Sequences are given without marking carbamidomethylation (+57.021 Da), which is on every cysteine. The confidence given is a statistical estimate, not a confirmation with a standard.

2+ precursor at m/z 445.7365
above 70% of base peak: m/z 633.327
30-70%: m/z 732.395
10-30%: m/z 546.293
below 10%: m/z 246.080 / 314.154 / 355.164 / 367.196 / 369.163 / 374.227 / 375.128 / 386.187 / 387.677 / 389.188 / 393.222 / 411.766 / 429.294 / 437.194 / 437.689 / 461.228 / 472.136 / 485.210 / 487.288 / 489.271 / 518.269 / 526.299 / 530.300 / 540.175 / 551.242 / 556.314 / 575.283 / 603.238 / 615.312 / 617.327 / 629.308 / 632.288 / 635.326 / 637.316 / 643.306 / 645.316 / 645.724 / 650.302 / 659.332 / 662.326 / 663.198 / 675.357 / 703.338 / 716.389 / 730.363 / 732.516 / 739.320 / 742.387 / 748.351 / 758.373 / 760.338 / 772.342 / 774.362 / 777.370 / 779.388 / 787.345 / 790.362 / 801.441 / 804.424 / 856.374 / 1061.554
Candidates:
1) SAVSGVQSR (confidence 0.85)
Formula: C35H63N13O14 | Error: -3.7 ppm | Share of listed intensity explained: 57% | Cleavages seen: 4 of 8 | Precursor neutral mass: 889.458 Da
Interpreted peaks:
| m/z | ion |
|---|---|
| 393.222 | y8-18^2 |
| 489.271 | y4 |
| 546.293 | y5 |
| 615.312 | y6-18 |
| 633.327 | y6 |
| 732.395 | y7 |

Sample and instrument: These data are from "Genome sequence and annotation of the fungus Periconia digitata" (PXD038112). Source species: Periconia digitata. Recorded for this sample: strain: Y3 (CNCM I-4278); material: mycelium. Proteins were cut into peptides with trypsin. Instrument used: timsTOF Pro.